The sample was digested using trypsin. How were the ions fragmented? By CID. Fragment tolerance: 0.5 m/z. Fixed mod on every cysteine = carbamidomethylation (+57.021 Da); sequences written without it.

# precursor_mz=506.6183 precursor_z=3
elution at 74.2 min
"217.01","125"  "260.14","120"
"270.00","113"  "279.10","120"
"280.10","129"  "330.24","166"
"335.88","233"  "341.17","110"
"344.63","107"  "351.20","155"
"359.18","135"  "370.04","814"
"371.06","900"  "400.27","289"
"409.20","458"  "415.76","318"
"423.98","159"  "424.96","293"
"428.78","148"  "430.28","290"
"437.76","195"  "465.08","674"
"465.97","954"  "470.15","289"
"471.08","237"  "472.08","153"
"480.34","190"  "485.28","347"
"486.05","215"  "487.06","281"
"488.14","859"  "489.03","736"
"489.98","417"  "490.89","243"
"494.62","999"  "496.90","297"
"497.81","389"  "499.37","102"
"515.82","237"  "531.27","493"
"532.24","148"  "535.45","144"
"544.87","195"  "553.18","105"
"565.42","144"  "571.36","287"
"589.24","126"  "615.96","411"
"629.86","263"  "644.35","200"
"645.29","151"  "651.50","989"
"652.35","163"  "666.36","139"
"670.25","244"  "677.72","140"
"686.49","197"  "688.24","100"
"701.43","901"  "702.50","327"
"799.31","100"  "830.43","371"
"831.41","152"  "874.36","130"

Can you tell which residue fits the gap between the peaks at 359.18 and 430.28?
Observed 71.10, residue mass 71.04, matched to alanine (A).

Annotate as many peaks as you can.
260.14 = y2, 359.18 = y3, 430.28 = y4, 531.27 = y5, 644.35 = y6, 701.43 = y7, 351.20 = y7++, 830.43 = y8, 415.76 = y8++, 465.08 = y9++, 515.82 = y10++, 565.42 = y11++, 615.96 = y12++, 651.50 = y13++, 217.01 = b2, 488.14 = b5, 589.24 = b6, 688.24 = b7, 344.63 = b7++, 409.20 = b8++, 874.36 = b9, 437.76 = b9++, 494.62 = b10++, 544.87 = b11++, 629.86 = b13++, 686.49 = b14++, 341.17 = y3-H2O, 270.00 = b3-H2O, 371.06 = b4-H2O, 470.15 = b5-H2O, 670.25 = b7-H2O, 799.31 = b8-H2O, 400.27 = b8-H2O++, 485.28 = b10-H2O++, 532.24 = y5 13C, 702.50 = y7 13C, 831.41 = y8 13C

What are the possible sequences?
* DTATVTVEGITAVLK (prob. 99%)

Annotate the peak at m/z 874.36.
The peak at m/z 874.36 is assigned to b9, which represents the first 9 residues (DTATVTVEG), charge 1+.